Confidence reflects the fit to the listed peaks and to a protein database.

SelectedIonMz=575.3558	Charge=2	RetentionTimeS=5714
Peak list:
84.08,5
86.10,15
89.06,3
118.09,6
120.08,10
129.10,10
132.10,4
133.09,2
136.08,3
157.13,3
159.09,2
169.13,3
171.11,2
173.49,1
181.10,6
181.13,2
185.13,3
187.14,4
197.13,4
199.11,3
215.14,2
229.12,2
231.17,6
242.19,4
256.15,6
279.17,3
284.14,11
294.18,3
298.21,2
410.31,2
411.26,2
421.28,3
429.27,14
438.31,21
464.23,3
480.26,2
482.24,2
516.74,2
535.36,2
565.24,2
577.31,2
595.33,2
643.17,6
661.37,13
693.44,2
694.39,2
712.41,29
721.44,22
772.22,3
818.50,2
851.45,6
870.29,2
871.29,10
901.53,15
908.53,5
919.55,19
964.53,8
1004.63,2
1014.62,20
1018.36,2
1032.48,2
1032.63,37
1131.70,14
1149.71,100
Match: KLPVPWPTLV [0.99]
Elemental formula: C58H92N12O12
Calculated mass: 1148.6958 Da
Precursor mass error: +1.1 ppm
Bonds covered: 7 of 9
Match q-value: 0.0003
Protein match: Green fluorescent protein (GFP, P42212)
Precursor neutral mass: 1148.697 Da
Fragment annotation:
* 84.08 = immonium K-NH3
* 86.10 = immonium L/I
* 118.09 = y1
* 159.09 = immonium W
* 169.13 = PV-CO internal
* 171.11 = PT-CO internal
* 181.10 = PT-H2O internal
* 187.14 = TL-CO internal
* 197.13 = PV internal
* 199.11 = PT internal
* 215.14 = TL internal
* 231.17 = y2
* 242.19 = b2
* 256.15 = PW-CO internal
* 284.14 = PW internal
* 294.18 = PVP internal
* 410.31 = a4
* 411.26 = y4-H2O
* 421.28 = b4-NH3
* 429.27 = y4
* 438.31 = b4
* 480.26 = PVPW internal
* 482.24 = PWPT internal
* 535.36 = b5
* 595.33 = PWPTL internal
* 693.44 = a6
* 694.39 = y6-H2O
* 712.41 = y6
* 721.44 = b6
* 818.50 = b7
* 901.53 = b8-H2O
* 908.53 = y8
* 919.55 = b8
* 1004.63 = a9
* 1014.62 = b9-H2O
* 1032.63 = b9
* 1149.71 = parent

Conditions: Source organism: Homo sapiens. Conditions of this sample: run type: fraction series; strain: SK-N-MC expressing HLA-A*02:01; material: cells; health: Ewing sarcoma; treatment: untreated; extract: HLA class I peptides (bb7.2 immunoprecipitation); fraction: 1. The peptides were not produced by a protease digestion step. Instrument used: Orbitrap Fusion.